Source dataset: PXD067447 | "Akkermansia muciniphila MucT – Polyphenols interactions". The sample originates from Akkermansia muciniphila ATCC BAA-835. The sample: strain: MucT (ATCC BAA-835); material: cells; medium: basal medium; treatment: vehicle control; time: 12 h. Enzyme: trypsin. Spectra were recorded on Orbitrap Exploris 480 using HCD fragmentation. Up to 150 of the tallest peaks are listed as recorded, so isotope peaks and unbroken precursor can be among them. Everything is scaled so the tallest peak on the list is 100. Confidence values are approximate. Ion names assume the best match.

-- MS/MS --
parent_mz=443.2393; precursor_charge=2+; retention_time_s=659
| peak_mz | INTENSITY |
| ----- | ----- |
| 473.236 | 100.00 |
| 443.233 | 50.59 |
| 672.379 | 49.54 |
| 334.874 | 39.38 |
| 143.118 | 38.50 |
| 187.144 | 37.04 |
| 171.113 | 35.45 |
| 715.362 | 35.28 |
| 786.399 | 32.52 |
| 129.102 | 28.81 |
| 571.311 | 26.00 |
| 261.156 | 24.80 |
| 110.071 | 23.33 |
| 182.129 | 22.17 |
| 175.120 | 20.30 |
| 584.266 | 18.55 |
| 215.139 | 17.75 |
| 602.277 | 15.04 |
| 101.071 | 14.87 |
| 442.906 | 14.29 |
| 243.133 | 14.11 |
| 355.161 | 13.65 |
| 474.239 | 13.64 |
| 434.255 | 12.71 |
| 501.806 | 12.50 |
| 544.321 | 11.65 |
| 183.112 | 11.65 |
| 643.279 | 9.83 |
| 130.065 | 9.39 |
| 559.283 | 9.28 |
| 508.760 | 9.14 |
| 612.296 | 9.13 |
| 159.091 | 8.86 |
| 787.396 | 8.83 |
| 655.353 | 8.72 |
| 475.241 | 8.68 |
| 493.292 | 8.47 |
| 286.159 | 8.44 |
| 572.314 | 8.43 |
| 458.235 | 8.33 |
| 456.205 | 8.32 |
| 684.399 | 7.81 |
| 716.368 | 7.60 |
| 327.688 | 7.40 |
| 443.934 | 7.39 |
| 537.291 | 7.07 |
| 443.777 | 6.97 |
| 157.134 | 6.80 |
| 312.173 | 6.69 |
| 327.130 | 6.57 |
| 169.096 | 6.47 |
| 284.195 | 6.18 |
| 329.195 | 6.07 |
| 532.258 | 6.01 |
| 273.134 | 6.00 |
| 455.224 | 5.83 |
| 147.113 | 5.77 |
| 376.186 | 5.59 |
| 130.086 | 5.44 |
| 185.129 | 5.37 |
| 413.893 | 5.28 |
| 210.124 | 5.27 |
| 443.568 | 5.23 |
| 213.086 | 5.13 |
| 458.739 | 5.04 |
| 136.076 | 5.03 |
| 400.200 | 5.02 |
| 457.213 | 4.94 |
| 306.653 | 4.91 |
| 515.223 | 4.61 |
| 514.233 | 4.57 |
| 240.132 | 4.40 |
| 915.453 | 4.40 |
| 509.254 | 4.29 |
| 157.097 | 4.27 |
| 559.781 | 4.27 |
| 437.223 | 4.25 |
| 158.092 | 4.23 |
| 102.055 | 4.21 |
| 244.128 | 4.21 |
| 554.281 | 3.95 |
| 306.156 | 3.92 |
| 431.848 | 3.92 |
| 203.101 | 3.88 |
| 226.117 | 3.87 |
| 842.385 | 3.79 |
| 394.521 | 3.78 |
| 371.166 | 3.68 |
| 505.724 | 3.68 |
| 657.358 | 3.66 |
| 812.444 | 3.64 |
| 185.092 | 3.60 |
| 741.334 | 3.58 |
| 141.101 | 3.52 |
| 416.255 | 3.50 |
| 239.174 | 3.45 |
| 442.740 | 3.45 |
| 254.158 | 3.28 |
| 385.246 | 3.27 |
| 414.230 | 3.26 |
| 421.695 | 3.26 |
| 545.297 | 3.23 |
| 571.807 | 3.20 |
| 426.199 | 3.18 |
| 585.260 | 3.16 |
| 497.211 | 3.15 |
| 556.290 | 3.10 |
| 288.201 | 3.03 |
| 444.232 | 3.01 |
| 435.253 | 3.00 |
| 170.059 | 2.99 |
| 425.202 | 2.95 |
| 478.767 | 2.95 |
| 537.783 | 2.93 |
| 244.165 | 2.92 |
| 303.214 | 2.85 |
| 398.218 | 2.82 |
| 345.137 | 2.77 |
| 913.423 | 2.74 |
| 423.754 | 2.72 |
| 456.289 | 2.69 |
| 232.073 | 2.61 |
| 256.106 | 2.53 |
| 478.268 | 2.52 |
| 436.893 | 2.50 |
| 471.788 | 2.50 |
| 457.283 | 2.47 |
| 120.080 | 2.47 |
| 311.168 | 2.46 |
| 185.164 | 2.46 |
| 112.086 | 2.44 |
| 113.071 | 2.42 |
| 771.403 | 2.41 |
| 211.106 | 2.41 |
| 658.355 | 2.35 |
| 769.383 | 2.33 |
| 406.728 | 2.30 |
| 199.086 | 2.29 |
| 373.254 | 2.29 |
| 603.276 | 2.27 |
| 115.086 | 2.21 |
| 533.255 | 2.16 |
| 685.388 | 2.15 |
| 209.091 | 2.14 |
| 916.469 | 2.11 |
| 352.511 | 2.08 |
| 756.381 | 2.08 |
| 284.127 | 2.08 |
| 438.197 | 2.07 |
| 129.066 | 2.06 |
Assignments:
* 147.113 = y1
* 261.156 = y2
* 376.186 = y3
* 473.236 = y4
* 602.277 = y5
* 715.362 = y6
* 786.399 = y7
* 171.113 = b2
* 284.195 = b3
* 129.102 = y1-18
* 130.086 = y1-17
* 244.128 = y2-17
* 455.224 = y4-18
* 456.205 = y4-17
* 584.266 = y5-18
* 143.118 = a2
* 327.130 = internal PDN
* 102.055 = immonium E
* 474.239 = y4 M+1
* 475.241 = y4 M+2
* 603.276 = y5 M+1
* 716.368 = y6 M+1
* 787.396 = y7 M+1
ID: VALEPDNK
Estimated probability: 0.99
Modifications: none
Precursor error: +4.2 ppm
Bonds covered: 7 of 7
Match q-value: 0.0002
Source protein: RNA polymerase sigma factor SigA (sigA, B2UM02)
Position in protein: 403-410
Measured neutral mass: 884.464 Da
Order not fixed by the main ion series: none